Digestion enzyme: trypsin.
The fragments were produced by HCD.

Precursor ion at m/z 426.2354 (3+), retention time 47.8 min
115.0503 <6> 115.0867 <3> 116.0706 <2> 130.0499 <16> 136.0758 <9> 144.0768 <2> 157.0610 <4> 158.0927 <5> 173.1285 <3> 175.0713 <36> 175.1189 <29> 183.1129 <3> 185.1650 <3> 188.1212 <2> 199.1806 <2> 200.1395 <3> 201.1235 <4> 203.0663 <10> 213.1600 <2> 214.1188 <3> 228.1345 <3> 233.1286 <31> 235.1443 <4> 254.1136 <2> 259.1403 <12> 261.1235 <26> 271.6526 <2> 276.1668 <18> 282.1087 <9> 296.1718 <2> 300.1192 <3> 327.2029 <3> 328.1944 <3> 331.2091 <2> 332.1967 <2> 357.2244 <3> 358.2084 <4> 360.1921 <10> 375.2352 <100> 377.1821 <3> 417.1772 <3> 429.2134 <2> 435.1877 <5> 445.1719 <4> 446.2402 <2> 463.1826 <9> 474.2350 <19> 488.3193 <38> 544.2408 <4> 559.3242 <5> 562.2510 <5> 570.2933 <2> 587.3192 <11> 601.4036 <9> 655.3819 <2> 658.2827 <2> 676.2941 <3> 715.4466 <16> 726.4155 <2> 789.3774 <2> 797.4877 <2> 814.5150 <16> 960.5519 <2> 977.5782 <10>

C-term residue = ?
Arginine, i.e. R.

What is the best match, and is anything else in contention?
1) DSPYVNLIVTR, probability 99%

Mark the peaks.
y3 (375.2352), y4 (488.3193), a2 (175.0713), int PY-CO (233.1286), y1 (175.1189), int PY (261.1235), int PYVN (474.2350), y2 (276.1668), y7 (814.5150), y6 (715.4466), y2-NH3 (259.1403), int PYVNL (587.3192), b2 (203.0663), int PYV (360.1921), y8 (977.5782), y5 (601.4036), Y immonium (136.0758), b3-H2O (282.1087), b4 (463.1826), b5 (562.2510), y1-NH3 (158.0927), a4 (435.1877), y3-NH3 (358.2084), int VT (201.1235), b4-H2O (445.1719), b5-H2O (544.2408), int NL-CO (200.1395), y3-H2O (357.2244), int IV-CO (185.1650), int VT-CO (173.1285), int VN (214.1188), b3 (300.1192), int VNL (327.2029), b6 (676.2941), int VT-H2O (183.1129), int NL (228.1345), int YVN (377.1821), b7 (789.3774), y7-NH3 (797.4877), b6-H2O (658.2827), y8-NH3 (960.5519), y3 2+ (188.1212), int IV (213.1600)

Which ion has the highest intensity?
The peak at m/z 375.2352 is y3: the last 3 residues (VTR), charge 1+.